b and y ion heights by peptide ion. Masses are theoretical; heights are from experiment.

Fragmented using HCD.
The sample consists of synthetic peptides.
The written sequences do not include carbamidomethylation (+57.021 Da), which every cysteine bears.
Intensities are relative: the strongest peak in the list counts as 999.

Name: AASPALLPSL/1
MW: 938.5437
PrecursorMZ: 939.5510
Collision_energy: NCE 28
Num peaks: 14
143.081 3 b2
219.134 17 y2
230.114 14 b3
316.187 331 y3
327.166 54 b4
398.203 126 b5
429.271 240 y4
511.287 742 b6
542.355 12 y5
624.372 999 b7
710.445 126 y7
721.424 29 b8
797.477 19 y8
808.456 17 b9

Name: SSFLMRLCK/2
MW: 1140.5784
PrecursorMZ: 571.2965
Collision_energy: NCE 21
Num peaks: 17
147.113 310 y1
175.071 143 b2
307.143 225 y2
322.140 274 b3
410.730 220 y6++
420.228 108 y3
435.224 211 b4
484.264 999 y7++
498.244 37 b8++
527.780 271 y8++
576.329 209 y4
707.369 564 y5
722.365 70 b6
820.453 434 y6
835.449 300 b7
967.522 259 y7
995.480 394 b8

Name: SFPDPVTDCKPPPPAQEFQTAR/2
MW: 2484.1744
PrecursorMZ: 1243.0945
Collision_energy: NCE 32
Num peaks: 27
175.119 36 y1
235.108 26 b2
447.187 15 b4
621.317 30 y11++
622.331 48 y5
643.309 27 b6
669.844 122 y12++
744.356 16 b7
813.906 37 y14++
859.383 15 b8
879.432 19 y7
921.944 19 y16++
1019.414 19 b9
1020.004 240 y18++
1047.522 38 y9
1077.518 13 y19++
1126.044 75 y20++
1144.575 83 y10
1147.509 41 b10
1199.578 12 y21++
1241.627 225 y11
1244.562 25 b11
1338.680 999 y12
1466.775 44 y13
1626.806 55 y14
1741.833 18 y15
1842.880 18 y16

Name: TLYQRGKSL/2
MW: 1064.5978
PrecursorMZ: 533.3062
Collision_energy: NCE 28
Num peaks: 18
132.102 25 y1
215.139 360 b2
219.134 166 y2
347.229 10 y3
378.202 30 b3
404.250 25 y4
424.243 99 b7++
426.240 435 y7++
467.759 332 b8++
482.782 174 y8++
560.352 67 y5
662.362 37 b5
688.410 209 y6
719.383 23 b6
847.478 222 b7
851.473 999 y7
934.510 14 b8
964.557 29 y8

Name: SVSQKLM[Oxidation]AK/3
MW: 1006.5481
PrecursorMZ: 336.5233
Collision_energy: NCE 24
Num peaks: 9
147.113 96 y1
187.108 146 b2
303.686 23 y5++
322.192 40 b6++
365.185 32 y3
411.231 999 y7++
460.765 41 y8++
478.269 140 y4
606.364 247 y5

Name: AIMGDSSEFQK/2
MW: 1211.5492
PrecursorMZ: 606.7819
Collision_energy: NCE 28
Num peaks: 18
147.113 54 y1
185.128 437 b2
275.171 52 y2
316.169 25 b3
373.190 13 b4
422.240 107 y3
488.217 11 b5
514.721 170 y9++
551.282 41 y4
571.263 12 y10++
575.249 4 b6
638.314 89 y5
725.346 198 y6
840.373 182 y7
897.395 899 y8
938.392 3 b9
1028.435 999 y9
1141.519 7 y10

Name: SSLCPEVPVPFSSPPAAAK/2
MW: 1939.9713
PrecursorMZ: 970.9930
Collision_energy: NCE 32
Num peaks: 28
147.113 34 y1
175.071 45 b2
218.150 32 y2
288.155 147 b3
289.187 21 y3
360.224 10 y4
448.186 164 b4
457.277 55 y5
486.761 65 y10++
545.239 19 b5
554.330 875 y6
584.822 12 y12++
634.356 19 y13++
641.362 146 y7
674.281 80 b6
728.394 107 y8
747.404 37 y15++
773.350 91 b7
827.419 35 y16++
870.403 17 b8
875.462 33 y9
969.471 28 b9
972.515 738 y10
1071.583 37 y11
1168.636 999 y12
1267.704 82 y13
1396.747 24 y14
1493.800 249 y15